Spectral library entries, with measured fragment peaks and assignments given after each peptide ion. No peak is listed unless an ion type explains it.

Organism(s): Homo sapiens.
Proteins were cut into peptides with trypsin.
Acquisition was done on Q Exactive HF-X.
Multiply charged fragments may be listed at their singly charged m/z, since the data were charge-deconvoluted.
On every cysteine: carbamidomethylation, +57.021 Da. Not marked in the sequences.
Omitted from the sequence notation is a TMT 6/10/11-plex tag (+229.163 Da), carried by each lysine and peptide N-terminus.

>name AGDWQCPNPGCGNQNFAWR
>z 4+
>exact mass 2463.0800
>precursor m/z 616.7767
#m/z,Abund,annotation
101.071,21,imm(Q)
120.081,100,imm(F)
133.043,33,imm(C(cam))
158.093,10,y1-NH3
159.092,42,imm(W)
175.119,65,y1
230.171,69,cleaved tag
358.230,7,b2
361.199,17,y2
432.236,20,y3
473.257,87,b3
579.306,14,y4
631.342,23,a4
641.326,14,b4-H2O
659.337,32,b4
693.348,13,y5
759.401,12,a5
787.397,80,b5
1306.575,14,y11
ID confidence: 99%

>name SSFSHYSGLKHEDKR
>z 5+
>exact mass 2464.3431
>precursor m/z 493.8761
#m/z,Abund,annotation
110.072,100,imm(H)
120.081,18,imm(F)
136.076,15,imm(Y)
175.119,10,y1
197.104,3,int. SH-CO
207.088,2,int. SH-H2O
225.099,5,int. SH
230.171,25,cleaved tag
273.135,4,int. HY-CO
289.208,2,a1
301.130,3,int. HY
317.203,6,b1
376.240,5,a2
386.224,3,b2-H2O
404.235,25,b2
523.309,15,a3
532.378,83,y2
533.294,3,b3-H2O
551.304,28,b3
610.014,4,y11^3
610.343,15,a4
615.405,3,int. SGLK
620.325,16,b4-H2O
630.380,3,y3-NH3
638.336,48,b4
647.405,6,y3
747.401,15,a5
757.385,5,b5-H2O
759.425,2,y4-NH3
775.395,13,b5
1082.511,2,b8
1440.872,8,y8
1510.881,3,y9-NH3
1527.905,50,y9
1552.855,2,b10
1673.943,4,y10-NH3
1690.968,79,y10
1828.022,5,y11
1897.047,2,y12-H2O
1933.986,4,b13
ID confidence: 99%

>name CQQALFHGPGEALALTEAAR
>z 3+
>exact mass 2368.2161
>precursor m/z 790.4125
#m/z,Abund,annotation
101.071,4,imm(Q)
102.055,3,imm(E)
110.071,100,imm(H)
120.081,36,imm(F)
155.082,7,int. GP
158.093,4,y1-NH3
167.093,5,int. HG-CO
175.119,21,y1
195.088,12,int. HG
212.103,5,int. GPG
229.130,3,y2-NH3
230.171,34,cleaved tag
258.109,3,int. GEA
317.194,11,y3
341.146,3,int. GPGE
342.157,4,int. FHG
355.162,8,int. PGEA
362.206,4,a1
390.202,11,b1
468.246,3,int. PGEAL
518.261,12,b2
539.283,3,int. PGEALA
547.285,6,y5
618.324,7,a3
629.293,3,b3-NH3
646.319,39,b3
660.369,7,y6
689.360,9,a4
717.356,68,b4
731.406,16,y7
763.377,6,b12^2
802.446,7,a5
830.441,57,b5
844.491,11,y8
915.528,16,y9
949.515,10,a6
977.510,35,b6
1044.570,4,y10
1086.573,5,a7
1101.592,8,y11
1114.569,9,b7
1171.590,9,b8
1198.646,30,y12
1237.649,4,y13-H2O
1255.666,43,y13
1392.726,12,y14
1454.709,9,b11
1638.827,4,b13
1709.866,4,b14
ID confidence: 99%

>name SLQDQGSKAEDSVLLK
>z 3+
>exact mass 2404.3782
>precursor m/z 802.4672
#m/z,Abund,annotation
102.055,3,imm(E)
230.171,65,cleaved tag
289.208,4,a1
317.203,11,b1
376.276,31,y1
430.287,6,b2
489.361,11,y2
558.346,5,b3
602.445,9,y3
673.373,19,b4
788.546,13,y5
903.573,4,y6
1274.749,3,a8
1302.746,5,b8
1502.828,5,b10
1617.853,25,b11
1704.886,9,b12
1716.004,4,y12-NH3
1733.027,10,y12
1775.958,5,a13
1803.955,8,b13
1848.054,4,y13
1917.037,7,b14
2405.392,100,precursor
ID confidence: 99%